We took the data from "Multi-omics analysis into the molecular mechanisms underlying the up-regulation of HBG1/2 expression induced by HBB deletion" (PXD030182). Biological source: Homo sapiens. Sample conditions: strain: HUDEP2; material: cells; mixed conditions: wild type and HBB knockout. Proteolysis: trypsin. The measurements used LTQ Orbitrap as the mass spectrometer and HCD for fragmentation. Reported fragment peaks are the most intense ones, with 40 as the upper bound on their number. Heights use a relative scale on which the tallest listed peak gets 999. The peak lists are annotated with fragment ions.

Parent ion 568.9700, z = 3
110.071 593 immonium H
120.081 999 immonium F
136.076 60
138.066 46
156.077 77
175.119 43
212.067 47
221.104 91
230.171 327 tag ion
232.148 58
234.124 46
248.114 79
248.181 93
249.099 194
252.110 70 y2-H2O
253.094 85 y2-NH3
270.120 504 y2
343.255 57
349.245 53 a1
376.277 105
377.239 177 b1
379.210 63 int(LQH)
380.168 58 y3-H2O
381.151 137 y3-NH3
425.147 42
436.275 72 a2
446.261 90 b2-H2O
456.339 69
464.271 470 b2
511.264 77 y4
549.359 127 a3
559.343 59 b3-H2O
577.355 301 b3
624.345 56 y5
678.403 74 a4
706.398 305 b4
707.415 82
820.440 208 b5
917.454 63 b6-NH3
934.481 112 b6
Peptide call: [TMT6plex]-FSLENNFLLQHN
Conf.: 0.99
Also possible: none in contention
Chemical formula: C75[13C]4H118N19[15N]O22
Theoretical neutral mass: 1703.8834 Da
Matched intensity: 81%
Bond coverage: 9 of 11
Protein's organism: Homo sapiens
Observed mass: 1703.888 Da
Cleavage: one end was not made by the enzyme
Residues the ladder does not order: L9-Q10, H11-N12